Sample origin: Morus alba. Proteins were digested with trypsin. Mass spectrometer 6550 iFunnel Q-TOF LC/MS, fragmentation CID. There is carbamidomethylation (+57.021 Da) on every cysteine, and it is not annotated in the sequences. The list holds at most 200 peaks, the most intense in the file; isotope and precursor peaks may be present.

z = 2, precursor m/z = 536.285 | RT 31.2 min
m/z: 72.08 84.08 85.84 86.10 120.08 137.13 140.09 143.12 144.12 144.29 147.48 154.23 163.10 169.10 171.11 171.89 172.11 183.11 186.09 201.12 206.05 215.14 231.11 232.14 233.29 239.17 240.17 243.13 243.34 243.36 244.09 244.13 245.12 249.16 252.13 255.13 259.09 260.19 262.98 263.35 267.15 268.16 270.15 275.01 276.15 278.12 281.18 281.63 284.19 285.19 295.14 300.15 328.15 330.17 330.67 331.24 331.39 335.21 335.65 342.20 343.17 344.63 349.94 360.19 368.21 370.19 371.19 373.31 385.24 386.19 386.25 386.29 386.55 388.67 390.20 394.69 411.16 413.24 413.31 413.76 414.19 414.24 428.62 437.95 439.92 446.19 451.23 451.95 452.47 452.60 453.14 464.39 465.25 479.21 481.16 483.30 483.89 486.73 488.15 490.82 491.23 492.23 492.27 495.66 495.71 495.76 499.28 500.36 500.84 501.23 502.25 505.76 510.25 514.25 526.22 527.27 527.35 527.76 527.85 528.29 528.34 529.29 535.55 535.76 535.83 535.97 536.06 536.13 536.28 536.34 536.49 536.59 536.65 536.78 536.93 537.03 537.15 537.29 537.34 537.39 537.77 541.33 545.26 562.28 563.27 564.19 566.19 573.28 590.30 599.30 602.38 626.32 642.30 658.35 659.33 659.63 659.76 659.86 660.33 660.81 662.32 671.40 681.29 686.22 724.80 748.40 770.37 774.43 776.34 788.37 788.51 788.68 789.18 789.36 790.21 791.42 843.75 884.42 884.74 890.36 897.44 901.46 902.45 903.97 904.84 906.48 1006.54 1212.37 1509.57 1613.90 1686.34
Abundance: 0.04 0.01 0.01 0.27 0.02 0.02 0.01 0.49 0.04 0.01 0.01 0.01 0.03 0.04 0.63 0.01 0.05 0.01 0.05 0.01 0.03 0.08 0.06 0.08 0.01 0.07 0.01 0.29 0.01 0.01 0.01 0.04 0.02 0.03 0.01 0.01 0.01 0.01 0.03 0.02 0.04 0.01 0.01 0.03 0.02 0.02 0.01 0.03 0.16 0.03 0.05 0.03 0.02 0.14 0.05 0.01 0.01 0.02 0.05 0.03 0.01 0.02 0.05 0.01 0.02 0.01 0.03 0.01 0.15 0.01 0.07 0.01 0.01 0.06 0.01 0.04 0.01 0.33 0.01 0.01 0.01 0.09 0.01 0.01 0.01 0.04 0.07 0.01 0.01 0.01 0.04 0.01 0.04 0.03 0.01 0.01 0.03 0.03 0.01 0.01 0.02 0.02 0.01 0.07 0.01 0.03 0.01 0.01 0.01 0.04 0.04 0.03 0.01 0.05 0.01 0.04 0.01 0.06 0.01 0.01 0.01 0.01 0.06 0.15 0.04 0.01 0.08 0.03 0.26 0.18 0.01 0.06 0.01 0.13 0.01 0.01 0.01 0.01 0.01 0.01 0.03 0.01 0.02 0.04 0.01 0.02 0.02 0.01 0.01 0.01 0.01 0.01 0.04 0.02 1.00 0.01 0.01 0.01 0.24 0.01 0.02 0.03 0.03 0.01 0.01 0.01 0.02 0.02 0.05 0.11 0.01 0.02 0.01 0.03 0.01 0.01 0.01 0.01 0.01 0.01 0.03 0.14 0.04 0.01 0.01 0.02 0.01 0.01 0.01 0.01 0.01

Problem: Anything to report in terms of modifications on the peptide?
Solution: No, none to report.

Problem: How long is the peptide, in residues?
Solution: 10 residues long.

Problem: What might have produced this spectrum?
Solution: AVLEPAMQGR
Confidence: secure

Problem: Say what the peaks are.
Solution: 232.14 [y(2)] | 360.19 [y(3)] | 491.23 [y(4)] | 562.28 [y(5)] | 659.33 [y(6)] | 330.17 [y(6)++] | 788.37 [y(7)] | 394.69 [y(7)++] | 901.46 [y(8)] | 451.23 [y(8)++] | 171.11 [b(2)] | 284.19 [b(3)] | 413.24 [b(4)] | 897.44 [b(9)] | 343.17 [y(3)-NH3] | 642.30 [y(6)-NH3] | 770.37 [y(7)-H2O] | 884.42 [y(8)-NH3] | 143.12 [a(2)] | 385.24 [a(4)] | 527.27 [p-H2O++] | 527.76 [p-NH3++] | 536.28 [p++] | 215.14 [int(LE-CO)] | 243.13 [int(LE)] | 72.08 [imm. V] | 86.10 [imm. L/I] | 144.12 [a(2) 13C] | 172.11 [b(2) 13C] | 330.67 [y(6)++ 13C] | 902.45 [y(8) 13C]